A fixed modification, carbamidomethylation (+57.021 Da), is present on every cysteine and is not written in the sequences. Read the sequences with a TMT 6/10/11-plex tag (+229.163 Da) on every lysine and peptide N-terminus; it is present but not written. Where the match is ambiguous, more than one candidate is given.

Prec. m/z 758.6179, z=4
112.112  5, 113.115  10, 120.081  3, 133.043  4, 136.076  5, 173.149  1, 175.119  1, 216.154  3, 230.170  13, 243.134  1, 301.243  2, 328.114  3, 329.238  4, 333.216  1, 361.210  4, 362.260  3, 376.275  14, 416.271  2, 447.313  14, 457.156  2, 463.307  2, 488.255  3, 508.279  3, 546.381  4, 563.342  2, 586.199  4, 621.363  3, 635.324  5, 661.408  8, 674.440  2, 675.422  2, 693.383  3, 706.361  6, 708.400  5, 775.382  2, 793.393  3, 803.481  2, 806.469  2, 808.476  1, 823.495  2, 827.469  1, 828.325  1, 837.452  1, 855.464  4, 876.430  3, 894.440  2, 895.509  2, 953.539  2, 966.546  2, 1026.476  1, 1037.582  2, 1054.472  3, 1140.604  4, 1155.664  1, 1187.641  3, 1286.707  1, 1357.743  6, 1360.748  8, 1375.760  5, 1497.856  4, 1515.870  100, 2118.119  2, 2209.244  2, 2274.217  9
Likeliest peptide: EEFASTCPDDEEIELAYEQVAK
Probability: 99%
Formula: C126[13C]8H205N27[15N]2O48S
Explained intensity: 32%
Backbone bonds with an ion: 13 of 21
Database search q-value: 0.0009
Precursor neutral mass: 3030.442 Da
Order taken from the database: E1-E2, P8-L15
Peak assignments:
  120.081 imm F
  133.043 imm C(cam)
  136.076 imm Y
  230.170 intact tag
  328.114 int. PDD
  376.275 y1
  447.313 y2
  457.156 int. PDDE
  488.255 b2
  546.381 y3
  586.199 int. PDDEE
  635.324 b3
  674.440 y4
  706.361 b4
  775.382 b5-H2O
  793.393 b5
  803.481 y5
  876.430 b6-H2O
  894.440 b6
  966.546 y6
  1026.476 a7
  1037.582 y7
  1054.472 b7
  1375.760 y10-NH3

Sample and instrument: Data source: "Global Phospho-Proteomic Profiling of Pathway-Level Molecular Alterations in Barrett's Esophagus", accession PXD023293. This sample is of Homo sapiens origin. Recorded for this sample: material: esophageal biopsy; multiplexed: Barrett's esophagus, paired adjacent normal and non-Barrett's control biopsies. The protein sample was treated with trypsin for digestion. Instrument | Q Exactive HF-X. Charge deconvolution was applied to those fragments whose charge was readable.